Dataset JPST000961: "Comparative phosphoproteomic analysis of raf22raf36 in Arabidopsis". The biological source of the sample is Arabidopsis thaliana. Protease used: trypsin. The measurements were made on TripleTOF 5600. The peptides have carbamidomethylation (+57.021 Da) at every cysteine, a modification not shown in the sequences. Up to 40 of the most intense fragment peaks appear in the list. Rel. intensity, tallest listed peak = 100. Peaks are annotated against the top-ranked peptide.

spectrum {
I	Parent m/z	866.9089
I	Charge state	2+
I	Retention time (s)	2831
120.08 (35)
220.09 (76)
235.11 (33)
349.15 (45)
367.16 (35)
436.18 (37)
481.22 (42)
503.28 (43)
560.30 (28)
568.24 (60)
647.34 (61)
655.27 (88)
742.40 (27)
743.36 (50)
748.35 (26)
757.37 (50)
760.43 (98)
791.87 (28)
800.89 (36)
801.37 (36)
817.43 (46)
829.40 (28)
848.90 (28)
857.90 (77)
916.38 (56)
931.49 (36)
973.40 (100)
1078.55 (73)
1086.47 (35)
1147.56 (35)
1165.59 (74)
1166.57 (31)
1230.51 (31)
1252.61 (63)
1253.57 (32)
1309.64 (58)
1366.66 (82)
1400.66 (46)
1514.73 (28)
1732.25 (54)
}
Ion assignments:
Imm-F	120.08
y3	220.09
y4-H2O	349.15
y4	367.16
b5	503.28
b6	560.30
y7	568.24
b7	647.34
y8	655.27
b8-H2O	742.40
b17-H2O(2+)	748.35
b17(2+)	757.37
b8	760.43
b18-H2O(2+)	791.87
b18(2+)	800.89
y19-H2O(2+)	801.37
b9	817.43
b19(2+)	829.40
prec-H2O(2+)	857.90
y11	916.38
b11	931.49
y12	973.40
b12	1078.55
y13	1086.47
b13-H2O	1147.56
b13	1165.59
b14	1252.61
b15	1309.64
b16	1366.66
Best hit: ISSSKGSLGGGFSSGGFSGG
Estimated confidence: high
Monoisotopic mass: 1731.8064 Da
Error: -1.8 ppm
Explained intensity: 79%
Backbone bonds with an ion: 14 of 19
Species: Homo sapiens
Precursor neutral mass: 1731.803 Da